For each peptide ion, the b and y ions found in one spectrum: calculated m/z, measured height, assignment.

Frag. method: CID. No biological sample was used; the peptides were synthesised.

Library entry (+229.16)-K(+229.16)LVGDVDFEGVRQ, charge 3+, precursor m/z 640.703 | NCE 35
593.366 (Intensität 1.00)(b7 2+) 486.318 (Intensität 0.66)(b5 2+)
735.378 (Intensität 0.40)(y6) 731.421 (Intensität 0.33)(b9 2+)
759.932 (Intensität 0.25)(b10 2+) 949.474 (Intensität 0.22)(y8)
459.267 (Intensität 0.21)(y4) 400.294 (Intensität 0.17)(b3 2+)
350.760 (Intensität 0.14)(b2 2+) 666.900 (Intensität 0.13)(b8 2+)
809.466 (Intensität 0.10)(b11 2+) 1121.522 (Intensität 0.10)(y10)
535.852 (Intensität 0.09)(b6 2+) 850.405 (Intensität 0.09)(y7)
294.218 (Intensität 0.08)(b1 2+) 588.310 (Intensität 0.06)(y5)
230.137 (Intensität 0.05)(y4 2+) 428.805 (Intensität 0.05)(b4 2+)
587.428 (Intensität 0.03)(b1) 1220.591 (Intensität 0.03)(y11)
561.265 (Intensität 0.02)(y10 2+) 610.799 (Intensität 0.02)(y11 2+)
700.512 (Intensität 0.02)(b2) 887.517 (Intensität 0.02)(b12 2+)
971.629 (Intensität 0.02)(b5) 1333.675 (Intensität 0.02)(y12)
303.178 (Intensität 0.01)(y2) 402.246 (Intensität 0.01)(y3)
799.581 (Intensität 0.01)(b3) 1064.501 (Intensität 0.01)(y9)
1185.724 (Intensität 0.01)(b7)

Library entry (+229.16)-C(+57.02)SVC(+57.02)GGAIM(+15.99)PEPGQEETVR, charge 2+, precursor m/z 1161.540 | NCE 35
915.453 (Intensität 1.00)(y8) 1034.496 (Intensität 0.62)(b8)
1141.548 (Intensität 0.55)(y10) 921.412 (Intensität 0.33)(b7)
1407.627 (Intensität 0.31)(b11) 1181.531 (Intensität 0.26)(b9)
1288.584 (Intensität 0.19)(y11) 736.332 (Intensität 0.12)(b4)
576.301 (Intensität 0.10)(b3) 850.375 (Intensität 0.10)(b6)
477.233 (Intensität 0.07)(b2) 504.278 (Intensität 0.07)(y4)
390.201 (Intensität 0.05)(b1) 793.353 (Intensität 0.05)(b5)
923.427 (Intensität 0.05)(y17 2+) 1044.496 (Intensität 0.05)(y9)
1401.668 (Intensität 0.05)(y12) 1586.748 (Intensität 0.05)(y15)
1746.779 (Intensität 0.05)(y16) 375.235 (Intensität 0.02)(y3)
633.320 (Intensität 0.02)(y5) 736.856 (Intensität 0.02)(y13 2+)
793.878 (Intensität 0.02)(y15 2+) 1472.705 (Intensität 0.02)(y13)
1932.879 (Intensität 0.02)(y18)

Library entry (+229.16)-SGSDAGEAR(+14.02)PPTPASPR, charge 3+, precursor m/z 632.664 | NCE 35
532.304 (Intensität 1.00)(y10 2+) 660.855 (Intensität 0.64)(y13 2+)
833.384 (Intensität 0.39)(b7) 576.283 (Intensität 0.35)(b4)
822.447 (Intensität 0.35)(y8) 812.910 (Intensität 0.19)(b15 2+)
411.727 (Intensität 0.10)(y8 2+) 537.773 (Intensität 0.10)(b9 2+)
769.394 (Intensität 0.08)(b14 2+) 685.349 (Intensität 0.07)(b12 2+)
725.394 (Intensität 0.06)(y7) 790.395 (Intensität 0.06)(y16 2+)
904.421 (Intensität 0.06)(b8) 527.294 (Intensität 0.05)(y5)
704.341 (Intensität 0.05)(b6) 861.436 (Intensität 0.05)(b16 2+)
647.320 (Intensität 0.03)(b5) 272.172 (Intensität 0.01)(y2)
317.202 (Intensität 0.01)(b1) 461.256 (Intensität 0.01)(b3)
718.368 (Intensität 0.01)(y14 2+)

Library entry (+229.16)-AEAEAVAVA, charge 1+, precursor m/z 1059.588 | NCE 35
970.541 (Intensität 1.00)(b8) 871.472 (Intensität 0.97)(b7)
800.435 (Intensität 0.90)(b6) 701.367 (Intensität 0.59)(b5)
630.330 (Intensität 0.30)(b4) 430.250 (Intensität 0.08)(b2)
501.287 (Intensität 0.07)(b3)

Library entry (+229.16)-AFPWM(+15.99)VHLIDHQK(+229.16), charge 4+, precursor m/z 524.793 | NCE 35
504.334 (Intensität 1.00)(y2) 728.386 (Intensität 0.49)(b10 2+)
376.276 (Intensität 0.36)(y1) 560.327 (Intensität 0.36)(y7 2+)
609.861 (Intensität 0.36)(y8 2+) 574.299 (Intensität 0.28)(b12 3+)
448.276 (Intensität 0.22)(b2) 321.200 (Intensität 0.18)(y3 2+)
491.798 (Intensität 0.18)(y6 2+) 683.379 (Intensität 0.18)(y9 2+)
614.331 (Intensität 0.12)(b8 2+) 731.408 (Intensität 0.12)(b4)
796.916 (Intensität 0.12)(b11 2+) 373.887 (Intensität 0.11)(y7 3+)
557.789 (Intensität 0.09)(b7 2+) 252.671 (Intensität 0.07)(y2 2+)
435.256 (Intensität 0.07)(y5 2+) 670.873 (Intensität 0.07)(b9 2+)
406.910 (Intensität 0.05)(y8 3+) 641.393 (Intensität 0.05)(y3)
756.420 (Intensität 0.05)(y4) 378.714 (Intensität 0.04)(y4 2+)
531.613 (Intensität 0.04)(b11 3+) 878.443 (Intensität 0.04)(b5)
977.512 (Intensität 0.04)(b6) 455.922 (Intensität 0.03)(y9 3+)
550.299 (Intensität 0.03)(y11 3+) 599.322 (Intensität 0.03)(y12 3+)
776.419 (Intensität 0.03)(y10 2+) 301.207 (Intensität 0.01)(b1)
869.504 (Intensität 0.01)(y5)

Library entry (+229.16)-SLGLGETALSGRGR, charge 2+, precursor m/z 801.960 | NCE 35
786.456 (Intensität 1.00)(b6) 714.904 (Intensität 0.77)(b13 2+)
817.464 (Intensität 0.38)(y8) 487.308 (Intensität 0.35)(b3)
600.392 (Intensität 0.31)(b4) 686.393 (Intensität 0.31)(b12 2+)
1071.625 (Intensität 0.27)(b9) 657.413 (Intensität 0.23)(b5)
958.541 (Intensität 0.23)(b8) 1428.801 (Intensität 0.23)(b13)
430.286 (Intensität 0.19)(b2) 643.862 (Intensität 0.19)(y13 2+)
716.416 (Intensität 0.19)(y7) 1003.528 (Intensität 0.19)(y10)
317.202 (Intensität 0.15)(b1) 473.757 (Intensität 0.15)(y9 2+)
887.504 (Intensität 0.15)(b7) 1116.612 (Intensität 0.15)(y11)
1158.657 (Intensität 0.15)(b10) 1371.779 (Intensität 0.15)(b12)
587.320 (Intensität 0.12)(y12 2+) 1173.633 (Intensität 0.12)(y12)
532.295 (Intensität 0.08)(y5) 645.379 (Intensität 0.08)(y6)
946.506 (Intensität 0.08)(y9) 1286.718 (Intensität 0.08)(y13)
358.712 (Intensität 0.04)(y7 2+) 445.263 (Intensität 0.04)(y4)
502.268 (Intensität 0.04)(y10 2+)

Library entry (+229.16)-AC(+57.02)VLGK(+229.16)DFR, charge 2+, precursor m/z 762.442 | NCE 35
1202.697 (Intensität 1.00)(b7) 322.187 (Intensität 0.59)(y2)
730.412 (Intensität 0.22)(b5) 601.852 (Intensität 0.09)(b7 2+)
673.390 (Intensität 0.09)(b4) 851.494 (Intensität 0.06)(y5)
964.578 (Intensität 0.06)(y6) 675.386 (Intensität 0.05)(b8 2+)
532.327 (Intensität 0.04)(y7 2+) 560.306 (Intensität 0.04)(b3)
1063.646 (Intensität 0.04)(y7) 301.207 (Intensität 0.03)(b1)
461.238 (Intensität 0.03)(b2) 1087.670 (Intensität 0.03)(b6)
1223.677 (Intensität 0.03)(y8) 1349.765 (Intensität 0.03)(b8)
437.214 (Intensität 0.02)(y3) 612.342 (Intensität 0.02)(y8 2+)
544.339 (Intensität 0.01)(b6 2+) 794.472 (Intensität 0.01)(y4)

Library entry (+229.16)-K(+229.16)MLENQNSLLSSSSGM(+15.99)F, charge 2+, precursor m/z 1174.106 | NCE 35
1091.566 (Intensität 1.00)(b16 2+) 1629.742 (Intensität 0.95)(y15)
815.474 (Intensität 0.84)(b10 2+) 1018.048 (Intensität 0.63)(b15 2+)
1516.658 (Intensität 0.63)(y14) 758.932 (Intensität 0.58)(b9 2+)
858.990 (Intensität 0.53)(b11 2+) 960.595 (Intensität 0.47)(b4)
702.389 (Intensität 0.37)(b8 2+) 718.271 (Intensität 0.32)(y7)
831.355 (Intensität 0.32)(y8) 989.538 (Intensität 0.32)(b14 2+)
1316.740 (Intensität 0.32)(b7) 1074.638 (Intensität 0.26)(b5)
1716.972 (Intensität 0.26)(b11) 587.428 (Intensität 0.21)(b1)
902.506 (Intensität 0.21)(b12 2+) 946.022 (Intensität 0.21)(b13 2+)
1202.697 (Intensität 0.21)(b6) 1403.772 (Intensität 0.21)(b8)
631.239 (Intensität 0.11)(y6) 944.439 (Intensität 0.11)(y9)
1804.004 (Intensität 0.11)(b12) 544.207 (Intensität 0.05)(y5)
1387.616 (Intensität 0.05)(y13)

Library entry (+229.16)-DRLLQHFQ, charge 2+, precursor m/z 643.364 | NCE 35
570.330 (Intensität 1.00)(b7 2+) 496.796 (Intensität 0.74)(b6 2+)
855.525 (Intensität 0.42)(b5) 345.197 (Intensität 0.16)(b1)
992.584 (Intensität 0.16)(b6) 941.532 (Intensität 0.13)(y7)
727.466 (Intensität 0.11)(b4) 431.204 (Intensität 0.09)(y3)
294.145 (Intensität 0.07)(y2) 428.266 (Intensität 0.05)(b5 2+)
614.382 (Intensität 0.05)(b3) 785.430 (Intensität 0.04)(y6)
501.298 (Intensität 0.03)(b2) 559.262 (Intensität 0.03)(y4)
1139.652 (Intensität 0.03)(b7) 672.346 (Intensität 0.02)(y5)
471.269 (Intensität 0.01)(y7 2+)